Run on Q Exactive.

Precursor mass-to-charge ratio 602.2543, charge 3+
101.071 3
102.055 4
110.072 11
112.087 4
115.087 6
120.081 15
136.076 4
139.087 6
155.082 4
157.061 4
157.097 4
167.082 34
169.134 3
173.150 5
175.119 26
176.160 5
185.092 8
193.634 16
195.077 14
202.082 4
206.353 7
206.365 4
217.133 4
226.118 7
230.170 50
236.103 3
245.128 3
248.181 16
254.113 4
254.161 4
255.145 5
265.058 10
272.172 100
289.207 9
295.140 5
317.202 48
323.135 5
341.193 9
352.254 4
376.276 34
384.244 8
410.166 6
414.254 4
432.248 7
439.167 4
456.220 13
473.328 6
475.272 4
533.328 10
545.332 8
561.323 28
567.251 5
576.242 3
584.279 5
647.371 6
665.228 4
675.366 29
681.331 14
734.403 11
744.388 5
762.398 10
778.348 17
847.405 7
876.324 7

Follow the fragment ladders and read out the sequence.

Precursor record: m/z 602.2543 | charge 3+ | neutral mass 1803.741 Da.

The y series goes from the C-terminus, and its starting value is water plus a proton (19.018):
y1 175.119: +156.101 = R
y2 272.172: +97.053 = P
y3 439.167: +166.995 = S(+79.97)
What is left from the last y ion to MH+: 1365.58 = a gap that this step does not resolve

b ions, from the N-terminus, starting at a proton (1.007):
b1 317.202: +316.195 = S with the terminal +229.16
b2 414.254: +97.052 = P
b3 561.323: +147.069 = F
b4 675.366: +114.043 = N
b5 762.398: +87.032 = S

Given the precursor mass, the b ion at 762.398 and the y ion at 439.167 break bonds that are 604.19 apart: a gap that this step does not resolve

Result: [TMT6plex]-SPFNS{604.19}S[Phospho]PR, incomplete where a mass is shown.

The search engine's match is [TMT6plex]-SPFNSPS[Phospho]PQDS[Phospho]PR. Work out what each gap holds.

Gap 604.19 -> PS[Phospho]PQD (604.189)
The peptide's calculated mass is 1803.743 Da.

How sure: fairly high
Also possible: [TMT6plex]-SPFNS[Phospho]PSPQDS[Phospho]PR (very low)
Fragment ions under the best match:
175.119  y(1) +R
272.172  y(2) +P
439.167  y(3) +S[Phospho]
317.202  b(1) +[TMT6plex]-S
414.254  b(2) +P
561.323  b(3) +F
675.366  b(4) +N
762.398  b(5) +S
254.161  y(2)-18
255.145  y(2)-17
341.193  y(3)-98
456.220  y(4)-98
584.279  y(5)-98
665.228  y(5)-17
681.331  y(6)-98
744.388  b(5)-18
289.207  a(1)
533.328  a(3)
647.371  a(4)
734.403  a(5)
157.097  internal-SP-28
167.082  internal-SP-18
185.092  internal-SP
202.082  internal-NS
217.133  internal-PF-28
226.118  internal-PQ
245.128  internal-PF
265.058  internal-PS[Phospho]
101.071  Imm-Q
112.087  Imm-R-17
120.081  Imm-F
230.170  intact tag